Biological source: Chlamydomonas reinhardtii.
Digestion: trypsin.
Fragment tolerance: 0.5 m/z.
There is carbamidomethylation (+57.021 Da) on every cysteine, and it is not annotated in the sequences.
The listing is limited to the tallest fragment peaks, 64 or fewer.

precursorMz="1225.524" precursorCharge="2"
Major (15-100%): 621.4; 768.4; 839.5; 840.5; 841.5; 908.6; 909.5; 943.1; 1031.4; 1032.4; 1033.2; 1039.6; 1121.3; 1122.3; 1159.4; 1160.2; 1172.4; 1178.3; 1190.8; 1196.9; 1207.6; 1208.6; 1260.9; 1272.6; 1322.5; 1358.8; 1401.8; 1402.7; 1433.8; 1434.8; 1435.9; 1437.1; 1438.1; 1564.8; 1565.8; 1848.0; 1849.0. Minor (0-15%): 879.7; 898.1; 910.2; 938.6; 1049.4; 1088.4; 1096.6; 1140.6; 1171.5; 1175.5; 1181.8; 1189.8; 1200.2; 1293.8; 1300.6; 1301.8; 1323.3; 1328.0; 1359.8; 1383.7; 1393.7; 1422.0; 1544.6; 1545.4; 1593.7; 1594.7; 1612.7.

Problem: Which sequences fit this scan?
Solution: EETENPDAYTCTTVAFGQNFR (prob. 99%)

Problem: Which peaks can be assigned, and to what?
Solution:
* 621.4 = y5
* 768.4 = y6
* 839.5 = y7
* 938.6 = y8
* 1039.6 = y9
* 1140.6 = y10
* 1300.6 = y11
* 1401.8 = y12
* 1564.8 = y13
* 1848.0 = y16
* 1096.6 = y19^2+
* 1049.4 = b9
* 1031.4 = b9-H2O
* 1032.4 = b9-NH3
* 1593.7 = b14-H2O
* 1594.7 = b14-NH3
* 840.5 = y7 M+1
* 1402.7 = y12 M+1
* 1565.8 = y13 M+1
* 1849.0 = y16 M+1